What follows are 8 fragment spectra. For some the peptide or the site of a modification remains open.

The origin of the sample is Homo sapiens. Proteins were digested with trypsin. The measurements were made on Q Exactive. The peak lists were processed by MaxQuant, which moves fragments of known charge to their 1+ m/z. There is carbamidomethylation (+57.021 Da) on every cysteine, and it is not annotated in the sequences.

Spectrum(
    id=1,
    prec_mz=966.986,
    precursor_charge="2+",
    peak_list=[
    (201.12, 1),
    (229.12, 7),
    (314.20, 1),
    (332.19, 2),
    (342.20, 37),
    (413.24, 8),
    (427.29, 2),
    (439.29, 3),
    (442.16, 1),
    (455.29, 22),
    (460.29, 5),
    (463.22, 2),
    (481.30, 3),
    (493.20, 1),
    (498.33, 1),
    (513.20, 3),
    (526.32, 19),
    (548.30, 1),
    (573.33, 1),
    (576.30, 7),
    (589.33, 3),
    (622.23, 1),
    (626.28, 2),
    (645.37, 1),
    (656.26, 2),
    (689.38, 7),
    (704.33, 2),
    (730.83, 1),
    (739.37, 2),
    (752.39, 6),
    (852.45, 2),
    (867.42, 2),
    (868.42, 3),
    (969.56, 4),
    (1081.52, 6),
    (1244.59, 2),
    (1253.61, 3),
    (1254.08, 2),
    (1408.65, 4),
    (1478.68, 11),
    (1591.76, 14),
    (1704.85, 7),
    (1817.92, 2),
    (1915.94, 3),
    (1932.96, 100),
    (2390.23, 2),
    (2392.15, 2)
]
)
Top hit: DLLIAYYDVDYEKNAK, 99%
Molecular formula: C89H133N19O29; Share of listed intensity explained: 82%; Cleavages seen: 12 of 15; Protein's organism: Homo sapiens; Observed mass: 1931.957 Da; Order not fixed by the main ion series: D8-V9, N14-K16
Annotated peaks:
| m/z | ion |
|---|---|
| 201.12 | a2 |
| 229.12 | b2 |
| 314.20 | a3 |
| 332.19 | y3 |
| 342.20 | b3 |
| 427.29 | a4 |
| 442.16 | int YYD |
| 455.29 | b4 |
| 460.29 | y4 |
| 498.33 | a5 |
| 513.20 | int AYYD |
| 526.32 | b5 |
| 589.33 | y5 |
| 689.38 | b6 |
| 704.33 | y11 2+ |
| 730.83 | y12-H2O 2+ |
| 752.39 | y6 |
| 852.45 | b7 |
| 867.42 | y7 |
| 1081.52 | y9 |
| 1244.59 | y10 |
| 1478.68 | y12 |
| 1591.76 | y13 |
| 1704.85 | y14 |
| 1817.92 | y15 |
| 1932.96 | prec |

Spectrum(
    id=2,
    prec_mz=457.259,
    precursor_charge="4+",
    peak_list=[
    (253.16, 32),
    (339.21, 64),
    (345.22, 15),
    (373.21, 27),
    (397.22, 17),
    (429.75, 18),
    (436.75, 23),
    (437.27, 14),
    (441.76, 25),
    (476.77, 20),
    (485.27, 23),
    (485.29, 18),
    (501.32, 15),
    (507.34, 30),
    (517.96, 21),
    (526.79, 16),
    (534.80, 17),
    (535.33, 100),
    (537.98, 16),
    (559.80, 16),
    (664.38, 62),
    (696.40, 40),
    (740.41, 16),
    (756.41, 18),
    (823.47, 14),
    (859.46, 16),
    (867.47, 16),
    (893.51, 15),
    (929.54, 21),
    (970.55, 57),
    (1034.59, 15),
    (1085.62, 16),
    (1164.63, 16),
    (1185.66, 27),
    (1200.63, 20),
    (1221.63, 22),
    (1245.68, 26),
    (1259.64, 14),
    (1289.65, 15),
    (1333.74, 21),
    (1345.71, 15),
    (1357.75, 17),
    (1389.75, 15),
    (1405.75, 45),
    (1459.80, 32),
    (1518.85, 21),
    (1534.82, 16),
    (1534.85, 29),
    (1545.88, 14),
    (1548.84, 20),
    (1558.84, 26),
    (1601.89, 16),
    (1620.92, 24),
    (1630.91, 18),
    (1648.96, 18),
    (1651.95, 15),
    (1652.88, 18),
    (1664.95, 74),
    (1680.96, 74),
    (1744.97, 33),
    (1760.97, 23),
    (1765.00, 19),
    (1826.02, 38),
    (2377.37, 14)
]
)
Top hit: INQLTGTIQVAQRIDR, 60%
Observed mass: 1825.007 Da
Annotated peaks:
| m/z | ion |
|---|---|
| 740.41 | y6-H2O |
| 823.47 | b8-H2O |
| 1357.75 | y12 |
| 1518.85 | b14-H2O |
| 1826.02 | prec |

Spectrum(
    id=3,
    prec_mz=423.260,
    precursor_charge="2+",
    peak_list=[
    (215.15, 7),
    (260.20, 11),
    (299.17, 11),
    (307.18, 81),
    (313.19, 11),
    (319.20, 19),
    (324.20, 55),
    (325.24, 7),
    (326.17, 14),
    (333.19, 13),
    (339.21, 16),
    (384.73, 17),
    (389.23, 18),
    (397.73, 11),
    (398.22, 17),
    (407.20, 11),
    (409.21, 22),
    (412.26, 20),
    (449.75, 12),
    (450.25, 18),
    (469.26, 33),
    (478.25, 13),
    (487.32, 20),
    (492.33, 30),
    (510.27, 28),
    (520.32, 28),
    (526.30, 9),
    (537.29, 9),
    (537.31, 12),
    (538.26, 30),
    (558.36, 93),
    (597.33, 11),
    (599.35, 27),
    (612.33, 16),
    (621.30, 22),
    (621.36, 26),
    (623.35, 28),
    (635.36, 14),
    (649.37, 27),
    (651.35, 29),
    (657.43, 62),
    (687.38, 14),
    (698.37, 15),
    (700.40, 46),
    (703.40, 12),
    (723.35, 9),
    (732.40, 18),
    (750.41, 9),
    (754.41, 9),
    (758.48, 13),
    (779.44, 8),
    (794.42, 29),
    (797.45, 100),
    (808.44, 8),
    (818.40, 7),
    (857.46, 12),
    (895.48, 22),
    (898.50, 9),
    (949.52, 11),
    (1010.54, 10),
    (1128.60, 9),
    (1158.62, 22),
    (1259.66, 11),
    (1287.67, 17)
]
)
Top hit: STVAQLVK, 80%
Observed mass: 844.505 Da
Annotated peaks:
| m/z | ion |
|---|---|
| 487.32 | y4 |
| 558.36 | y5 |
| 657.43 | y6 |
| 758.48 | y7 |

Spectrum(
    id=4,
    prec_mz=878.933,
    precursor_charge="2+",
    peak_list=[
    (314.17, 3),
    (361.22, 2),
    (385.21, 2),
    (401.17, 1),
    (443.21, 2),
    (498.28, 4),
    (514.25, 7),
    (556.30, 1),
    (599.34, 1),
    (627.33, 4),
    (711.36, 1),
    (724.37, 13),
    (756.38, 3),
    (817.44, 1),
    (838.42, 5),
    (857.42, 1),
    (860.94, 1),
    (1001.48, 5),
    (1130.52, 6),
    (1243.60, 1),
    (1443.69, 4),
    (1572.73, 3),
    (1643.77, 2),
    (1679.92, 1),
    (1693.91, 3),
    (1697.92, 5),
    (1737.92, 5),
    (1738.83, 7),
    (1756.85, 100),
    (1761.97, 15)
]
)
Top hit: DTSPLGGQSWGSPQPSR, 60%; alternatively DENITKGGEVTDHSVR, 5%
The fragments do not clearly separate these candidates.
Observed mass: 1755.851 Da
Annotated peaks under the best match:
| m/z | ion |
|---|---|
| 401.17 | b4 |
| 514.25 | b5 |
| 711.36 | y7-NH3 |
| 1001.48 | y9 |
| 1243.60 | y12 |

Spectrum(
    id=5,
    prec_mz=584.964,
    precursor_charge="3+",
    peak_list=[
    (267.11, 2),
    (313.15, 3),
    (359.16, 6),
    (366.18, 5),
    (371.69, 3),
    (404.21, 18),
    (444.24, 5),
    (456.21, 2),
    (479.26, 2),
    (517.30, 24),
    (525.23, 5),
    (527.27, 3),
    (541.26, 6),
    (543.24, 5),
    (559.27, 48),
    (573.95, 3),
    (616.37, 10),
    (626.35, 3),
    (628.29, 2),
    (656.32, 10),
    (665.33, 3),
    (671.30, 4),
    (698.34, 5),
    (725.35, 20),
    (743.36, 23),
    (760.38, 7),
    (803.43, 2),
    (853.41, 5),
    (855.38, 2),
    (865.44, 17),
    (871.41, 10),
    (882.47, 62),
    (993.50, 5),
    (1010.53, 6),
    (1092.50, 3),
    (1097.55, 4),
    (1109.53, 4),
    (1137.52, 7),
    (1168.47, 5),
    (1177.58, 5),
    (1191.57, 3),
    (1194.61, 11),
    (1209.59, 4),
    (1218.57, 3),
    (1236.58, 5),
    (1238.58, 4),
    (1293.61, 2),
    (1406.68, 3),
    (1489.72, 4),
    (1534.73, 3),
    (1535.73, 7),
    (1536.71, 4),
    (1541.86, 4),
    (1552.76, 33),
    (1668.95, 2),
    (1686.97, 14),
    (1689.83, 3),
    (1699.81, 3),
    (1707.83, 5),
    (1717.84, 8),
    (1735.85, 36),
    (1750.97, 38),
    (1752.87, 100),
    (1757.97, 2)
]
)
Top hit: no confident match
Observed mass: 1751.870 Da

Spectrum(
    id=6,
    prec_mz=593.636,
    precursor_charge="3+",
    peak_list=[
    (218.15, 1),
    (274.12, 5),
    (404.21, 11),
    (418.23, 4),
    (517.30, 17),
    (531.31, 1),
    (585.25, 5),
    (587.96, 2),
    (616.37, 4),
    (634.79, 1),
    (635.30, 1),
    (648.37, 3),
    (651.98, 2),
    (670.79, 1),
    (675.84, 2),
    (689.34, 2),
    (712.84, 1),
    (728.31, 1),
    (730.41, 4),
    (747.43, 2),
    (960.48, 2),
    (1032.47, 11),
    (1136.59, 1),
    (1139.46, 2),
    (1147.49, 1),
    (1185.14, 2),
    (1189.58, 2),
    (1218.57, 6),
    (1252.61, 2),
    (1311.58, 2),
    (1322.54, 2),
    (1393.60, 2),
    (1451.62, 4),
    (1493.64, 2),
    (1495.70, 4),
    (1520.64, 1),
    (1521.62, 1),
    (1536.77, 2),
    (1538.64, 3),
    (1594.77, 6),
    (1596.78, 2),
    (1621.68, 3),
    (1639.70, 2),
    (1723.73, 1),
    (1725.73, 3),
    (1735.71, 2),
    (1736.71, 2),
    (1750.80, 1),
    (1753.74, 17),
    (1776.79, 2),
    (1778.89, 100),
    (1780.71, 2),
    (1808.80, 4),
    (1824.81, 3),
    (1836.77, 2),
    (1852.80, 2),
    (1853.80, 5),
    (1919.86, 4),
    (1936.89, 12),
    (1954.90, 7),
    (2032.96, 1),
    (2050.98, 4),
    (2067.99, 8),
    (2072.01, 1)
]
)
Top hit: no peptide assigned
Observed mass: 1777.886 Da

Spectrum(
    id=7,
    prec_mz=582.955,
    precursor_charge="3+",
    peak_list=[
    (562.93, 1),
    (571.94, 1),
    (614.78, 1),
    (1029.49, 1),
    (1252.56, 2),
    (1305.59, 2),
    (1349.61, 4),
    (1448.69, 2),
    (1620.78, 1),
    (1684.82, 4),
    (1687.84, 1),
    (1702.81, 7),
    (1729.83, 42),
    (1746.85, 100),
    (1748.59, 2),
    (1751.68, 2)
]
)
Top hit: none found
Observed mass: 1745.843 Da

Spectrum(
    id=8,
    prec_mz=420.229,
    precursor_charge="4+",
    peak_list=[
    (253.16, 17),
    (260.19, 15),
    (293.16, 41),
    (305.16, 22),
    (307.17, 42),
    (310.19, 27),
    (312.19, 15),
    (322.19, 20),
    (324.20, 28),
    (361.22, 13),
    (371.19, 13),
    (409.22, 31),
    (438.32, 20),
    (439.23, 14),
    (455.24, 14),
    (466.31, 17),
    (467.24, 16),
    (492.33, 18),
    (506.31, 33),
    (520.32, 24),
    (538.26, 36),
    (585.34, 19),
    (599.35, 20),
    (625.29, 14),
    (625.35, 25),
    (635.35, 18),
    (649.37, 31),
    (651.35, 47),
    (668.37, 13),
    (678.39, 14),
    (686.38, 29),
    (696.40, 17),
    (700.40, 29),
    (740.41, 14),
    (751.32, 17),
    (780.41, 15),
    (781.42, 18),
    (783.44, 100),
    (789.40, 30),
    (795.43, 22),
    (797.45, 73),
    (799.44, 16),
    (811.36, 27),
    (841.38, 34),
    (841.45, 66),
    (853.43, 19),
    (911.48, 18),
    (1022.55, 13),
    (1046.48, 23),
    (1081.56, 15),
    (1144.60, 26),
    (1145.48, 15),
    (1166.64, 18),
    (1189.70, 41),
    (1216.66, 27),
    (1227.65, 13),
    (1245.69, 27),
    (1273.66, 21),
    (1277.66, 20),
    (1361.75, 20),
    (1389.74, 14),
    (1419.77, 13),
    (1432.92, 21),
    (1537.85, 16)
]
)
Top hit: none found
Observed mass: 1676.887 Da